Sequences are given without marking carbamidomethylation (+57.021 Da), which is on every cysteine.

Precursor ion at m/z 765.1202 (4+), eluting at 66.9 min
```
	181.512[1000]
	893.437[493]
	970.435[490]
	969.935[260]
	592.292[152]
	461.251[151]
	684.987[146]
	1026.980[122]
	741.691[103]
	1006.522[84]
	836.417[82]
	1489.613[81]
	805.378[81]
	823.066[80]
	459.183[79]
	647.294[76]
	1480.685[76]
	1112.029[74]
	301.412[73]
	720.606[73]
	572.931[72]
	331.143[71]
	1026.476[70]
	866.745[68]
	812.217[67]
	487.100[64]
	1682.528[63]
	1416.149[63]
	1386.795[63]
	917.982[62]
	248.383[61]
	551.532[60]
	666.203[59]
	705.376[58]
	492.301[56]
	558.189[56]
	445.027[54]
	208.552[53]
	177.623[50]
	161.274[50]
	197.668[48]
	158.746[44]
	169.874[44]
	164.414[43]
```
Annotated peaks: 331.143 b3, 461.251 y3, 592.292 y4, 705.376 y5, 836.417 y6, 893.437 y7, 969.935 b19++, 970.435 b19++ 13C, 1006.522 y8, 1026.476 b20++, 1026.980 b20++ 13C, 1480.685 b14
Peptide matches:
1. ICGITNAEDAQHAVQSGADLLGMIMWQK - 0.90
Modifications: only the fixed ones
Molecular formula: C130H209N37O42S3
Theoretical neutral mass: 3056.4518 Da
Precursor error: -0.0 ppm
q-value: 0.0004
Source protein: phosphoribosylanthranilate isomerase (CHLRE_12g519000v5, A8J650)
Residues: 51-78
Protein's organism: Chlamydomonas reinhardtii
Order not fixed by the main ion series: I1-G3, I4-V14, Q15-D19, W26-K28

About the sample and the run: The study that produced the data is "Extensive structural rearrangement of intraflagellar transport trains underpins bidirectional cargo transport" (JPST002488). Species: Chlamydomonas reinhardtii. Sample details: strain: CC-4422 (dhc1b-3, mt+); genotype: dhc1b-3 temperature-sensitive dynein-2 heavy chain mutant; material: cilia; treatment: 34 °C for 10 hours, in situ DSSO cross-linking; medium: Tris-acetate-phosphate (TAP); extract: DSSO cross-linked peptides, size exclusion chromatography fraction; fraction: SEC A4. The digestion used trypsin. Which instrument? Orbitrap Eclipse.